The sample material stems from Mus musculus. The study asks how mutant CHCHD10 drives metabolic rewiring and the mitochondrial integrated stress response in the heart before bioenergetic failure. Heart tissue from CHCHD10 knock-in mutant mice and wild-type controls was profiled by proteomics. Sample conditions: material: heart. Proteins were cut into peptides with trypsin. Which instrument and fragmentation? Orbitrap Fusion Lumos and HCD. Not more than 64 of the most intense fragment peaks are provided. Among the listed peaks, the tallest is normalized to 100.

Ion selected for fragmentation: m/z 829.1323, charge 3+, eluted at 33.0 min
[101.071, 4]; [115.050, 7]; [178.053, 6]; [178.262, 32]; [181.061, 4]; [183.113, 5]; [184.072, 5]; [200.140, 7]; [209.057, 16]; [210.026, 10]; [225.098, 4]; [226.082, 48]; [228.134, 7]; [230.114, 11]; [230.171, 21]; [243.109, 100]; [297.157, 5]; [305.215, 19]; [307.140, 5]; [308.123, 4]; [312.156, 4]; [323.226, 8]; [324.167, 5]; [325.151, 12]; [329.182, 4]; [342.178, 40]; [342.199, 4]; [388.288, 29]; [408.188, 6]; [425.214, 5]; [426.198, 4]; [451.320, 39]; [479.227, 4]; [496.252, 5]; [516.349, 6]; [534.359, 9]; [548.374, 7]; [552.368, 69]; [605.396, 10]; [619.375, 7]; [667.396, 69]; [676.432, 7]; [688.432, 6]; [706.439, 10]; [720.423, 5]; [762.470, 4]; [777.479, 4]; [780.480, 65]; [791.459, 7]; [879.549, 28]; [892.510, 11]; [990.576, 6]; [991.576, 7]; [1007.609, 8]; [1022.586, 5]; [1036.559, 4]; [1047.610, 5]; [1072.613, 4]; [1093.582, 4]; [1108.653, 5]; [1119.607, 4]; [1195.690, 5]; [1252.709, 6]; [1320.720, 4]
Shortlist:
- NQVTATK[TMTpro]ADGSTQVIDTK[TMTpro] 99%
Mods: a TMTpro tag on K7 and a TMTpro tag on K18 | Molecular formula: C93[13C]14H183N25[15N]4O37 | Error: +2.8 ppm | Explained intensity: 73% | Bond coverage: 12 of 17 | Residues the ladder does not order: N1-Q2, T4-K7, A8-D9
Fragment assignments: 243.109 (b(2)+), 667.396 (y(3)+), 552.368 (y(2)+), 780.480 (y(4)+), 226.082 (b(2)-NH3+), 342.178 (b(3)+), 451.320 (y(1)+), 879.549 (y(5)+), 305.215 (cleaved tag), 325.151 (b(3)-NH3+), 230.114 (TQ internal), 706.439 (TATK[TMTpro] internal), 605.396 (ATK[TMTpro] internal), 534.359 (y(2)-H2O+), 1007.609 (y(6)+), 991.576 (y(6)-NH3+ iso1), 200.140 (QV-CO internal), 619.375 (K[TMTpro]AD internal), 228.134 (QV internal), 676.432 (ATK[TMTpro]A internal), 1252.709 (y(9)+), 990.576 (y(6)-NH3+), 720.423 (TK[TMTpro]AD internal), 1108.653 (y(7)+), 1047.610 (b(7)+), 496.252 (b(5)-H2O+), 425.214 (b(4)-H2O+), 324.167 (b(3)-H2O+), 1195.690 (y(8)+), 101.071 (imm Q), 329.182 (QVT internal), 1072.613 (y(15)++), 426.198 (b(4)-NH3+), 225.098 (b(2)-H2O+), 762.470 (y(4)-H2O+)